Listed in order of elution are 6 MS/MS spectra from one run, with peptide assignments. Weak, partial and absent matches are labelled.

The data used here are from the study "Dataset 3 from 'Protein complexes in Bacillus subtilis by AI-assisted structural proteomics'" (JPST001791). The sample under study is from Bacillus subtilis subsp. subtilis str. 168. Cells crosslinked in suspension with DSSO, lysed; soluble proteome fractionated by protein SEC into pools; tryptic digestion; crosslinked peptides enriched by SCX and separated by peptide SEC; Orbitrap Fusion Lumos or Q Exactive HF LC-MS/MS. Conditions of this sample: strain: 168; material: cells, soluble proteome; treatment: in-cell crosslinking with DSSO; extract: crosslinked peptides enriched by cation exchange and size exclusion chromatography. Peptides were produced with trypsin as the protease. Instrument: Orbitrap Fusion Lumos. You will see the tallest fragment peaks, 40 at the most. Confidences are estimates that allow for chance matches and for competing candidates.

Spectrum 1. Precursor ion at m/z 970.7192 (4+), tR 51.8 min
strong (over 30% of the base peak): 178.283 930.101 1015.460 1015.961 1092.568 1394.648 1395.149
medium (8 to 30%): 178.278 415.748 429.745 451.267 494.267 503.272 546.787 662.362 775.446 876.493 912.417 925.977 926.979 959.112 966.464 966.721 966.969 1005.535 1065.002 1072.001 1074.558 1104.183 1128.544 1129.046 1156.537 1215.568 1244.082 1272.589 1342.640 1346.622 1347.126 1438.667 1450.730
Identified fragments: y7 at 912.417 | y9 at 1156.537 | y11 at 1342.640 | y17++ at 1015.460 | y18++ at 1072.001 | y19++ at 1128.544 | y20++ at 1215.568 | y21++ at 1244.082 | y22++ at 1272.589 | y24++ at 1394.648 | y24+++ at 930.101 | y25+++ at 959.112 | b4 at 451.267 | b6 at 662.362 | b7 at 775.446 | b8 at 876.493 | b9 at 1005.535 | b9++ at 503.272 | b10 at 1092.568 | b10++ at 546.787 | b14 at 1450.730 | b17++ at 925.977 | b8-H2O++ at 429.745 | b9-H2O++ at 494.267 | b10-H2O at 1074.558 | precursor-NH3++++ at 966.464 | precursor-NH3++++ isotope at 966.721 | precursor-NH3++++ 2nd isotope at 966.969 | y17++ isotope at 1015.961 | y19++ isotope at 1129.046 | y24++ isotope at 1395.149
Suggested sequence: HLISPNLTESPFGGC[+71.0371]LLSENEEVSVMLNEEDHIR
Match confidence: probable, 90%
Close rivals: none

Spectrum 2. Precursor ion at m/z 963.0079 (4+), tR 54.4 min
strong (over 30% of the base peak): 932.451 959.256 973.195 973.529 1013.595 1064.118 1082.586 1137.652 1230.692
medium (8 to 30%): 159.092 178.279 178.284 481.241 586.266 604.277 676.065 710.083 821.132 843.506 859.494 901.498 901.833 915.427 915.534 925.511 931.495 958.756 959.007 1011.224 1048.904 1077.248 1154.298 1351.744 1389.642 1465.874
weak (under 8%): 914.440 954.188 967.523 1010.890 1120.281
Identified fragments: y8 at 843.506 | y14 at 1465.874 | y17++ at 915.534 | y19++ at 1013.595 | y19+++ at 676.065 | y20++ at 1064.118 | y21++ at 1137.652 | y22++ at 1230.692 | y25++ at 1351.744 | y25+++ at 901.498 | y27+++ at 954.188 | y28+++ at 973.195 | y29+++ at 1010.890 | y30+++ at 1048.904 | y31+++ at 1082.586 | y32+++ at 1120.281 | b6 at 604.277 | b9 at 932.451 | b15 at 1389.642 | b6-H2O at 586.266 | b9-H2O at 914.440 | b9-NH3 at 915.427 | precursor-NH3++++ at 958.756 | imm W at 159.092 | y25+++ isotope at 901.833 | precursor-NH3++++ isotope at 959.007 | precursor-NH3++++ 2nd isotope at 959.256 | y28+++ isotope at 973.529 | y29+++ isotope at 1011.224
Suggested sequence: GASC[+71.0371]TITNIGSAGGQWFTPVINHPEVAILGIGRIAEK
Match confidence: probable, 90%
Close rivals: none

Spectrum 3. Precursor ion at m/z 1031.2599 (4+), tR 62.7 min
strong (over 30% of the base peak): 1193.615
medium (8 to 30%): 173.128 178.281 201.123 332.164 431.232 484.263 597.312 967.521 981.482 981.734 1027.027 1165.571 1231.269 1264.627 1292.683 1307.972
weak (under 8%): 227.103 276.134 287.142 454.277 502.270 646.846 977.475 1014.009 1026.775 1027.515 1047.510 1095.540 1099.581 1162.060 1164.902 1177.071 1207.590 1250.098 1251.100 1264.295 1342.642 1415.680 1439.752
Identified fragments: y4 at 454.277 | y9 at 967.521 | y9++ at 484.263 | y11 at 1193.615 | y11++ at 597.312 | y12 at 1292.683 | y12++ at 646.846 | y13 at 1439.752 | y30+++ at 1164.902 | y31+++ at 1207.590 | y32+++ at 1231.269 | y33+++ at 1264.295 | y34+++ at 1307.972 | b2 at 201.123 | b3 at 332.164 | b4 at 431.232 | b5 at 502.270 | b18++ at 1014.009 | b19++ at 1095.540 | b24++ at 1415.680 | a2 at 173.128 | PE internal at 227.103 | FQ internal at 276.134 | y33+++ isotope at 1264.627
Suggested sequence: SLMVAQNDIEIDKEALQQYMSFQFVPEPSTLDAHVK
Match confidence: probable, 90%
Close rivals: none
Backbone bonds with an ion: 12 of 35

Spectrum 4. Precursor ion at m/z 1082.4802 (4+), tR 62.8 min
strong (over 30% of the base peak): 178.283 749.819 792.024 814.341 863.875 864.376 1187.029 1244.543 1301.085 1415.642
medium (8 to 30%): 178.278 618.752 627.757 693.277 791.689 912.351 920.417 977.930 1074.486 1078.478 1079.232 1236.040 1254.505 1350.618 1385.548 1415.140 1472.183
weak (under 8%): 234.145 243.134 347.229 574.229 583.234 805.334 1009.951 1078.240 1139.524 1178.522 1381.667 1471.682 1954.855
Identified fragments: y2 at 234.145 | y3 at 347.229 | y11 at 1381.667 | y17++ at 1009.951 | y20++ at 1187.029 | y20+++ at 791.689 | y21++ at 1244.543 | y22++ at 1301.085 | y23++ at 1350.618 | y24++ at 1415.140 | y25++ at 1471.682 | b8 at 912.351 | b12 at 1254.505 | b12++ at 627.757 | b13 at 1385.548 | b13++ at 693.277 | b14++ at 749.819 | b15++ at 814.341 | b16++ at 863.875 | b17++ at 920.417 | b18 at 1954.855 | b18++ at 977.930 | y20-NH3++ at 1178.522 | y21-NH3++ at 1236.040 | b11-H2O++ at 583.234 | b12-H2O++ at 618.752 | b15-H2O++ at 805.334 | LE internal at 243.134 | y20+++ isotope at 792.024 | b16++ isotope at 864.376 | y24++ isotope at 1415.642 | y25++ isotope at 1472.183
Suggested sequence: M(+15.99)SSDFRGDPSSAMLEVLDPEQNSSFSDHYIEETFDLSK
Match confidence: probable, 90%
Close rivals: none
Backbone bonds with an ion: 12 of 37

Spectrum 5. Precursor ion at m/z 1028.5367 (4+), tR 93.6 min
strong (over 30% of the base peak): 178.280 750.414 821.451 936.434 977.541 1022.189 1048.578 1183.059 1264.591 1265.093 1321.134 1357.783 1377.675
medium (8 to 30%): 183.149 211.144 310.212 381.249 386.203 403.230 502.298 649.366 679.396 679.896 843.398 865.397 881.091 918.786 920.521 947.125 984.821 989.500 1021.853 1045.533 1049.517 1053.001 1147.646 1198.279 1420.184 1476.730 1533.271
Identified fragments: y3 at 403.230 | y4 at 502.298 | y5 at 649.366 | y6 at 750.414 | y7 at 821.451 | y8 at 920.521 | y9 at 977.541 | y10 at 1048.578 | y11 at 1147.646 | y13 at 1357.783 | y13++ at 679.396 | b18++ at 1053.001 | b20++ at 1183.059 | b21++ at 1264.591 | b21+++ at 843.398 | b22++ at 1321.134 | b22+++ at 881.091 | b23++ at 1377.675 | b23+++ at 918.786 | b26+++ at 1021.853 | b27+++ at 1045.533 | y3-NH3 at 386.203 | LP-CO internal at 183.149 | LP internal at 211.144 | PIV internal at 310.212 | PIVA internal at 381.249 | y13++ isotope at 679.896 | b26+++ isotope at 1022.189 | b21++ isotope at 1265.093
Suggested sequence: TQAISEHSFLWFDLGEKDPYYILPIVAGVATFVQQK
Match confidence: probable, 90%
Close rivals: none
Backbone bonds with an ion: 14 of 35

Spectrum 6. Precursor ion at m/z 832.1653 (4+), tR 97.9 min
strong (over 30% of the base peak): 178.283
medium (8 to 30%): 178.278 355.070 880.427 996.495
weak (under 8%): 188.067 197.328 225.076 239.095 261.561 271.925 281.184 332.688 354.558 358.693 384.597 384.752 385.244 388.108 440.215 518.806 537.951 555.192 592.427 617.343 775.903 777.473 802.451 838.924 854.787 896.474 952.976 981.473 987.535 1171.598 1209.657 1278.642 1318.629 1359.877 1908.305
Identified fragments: y9 at 987.535 | y11++ at 617.343 | y15++ at 838.924 | y17++ at 952.976 | y18++ at 996.495 | b4 at 385.244 | b11 at 1171.598
Suggested sequence: GLLTPEQVDAFYSDLQDEAFVSAFALVHSR
Match confidence: uncertain, 60%
Close rivals: other, uncertain, 40%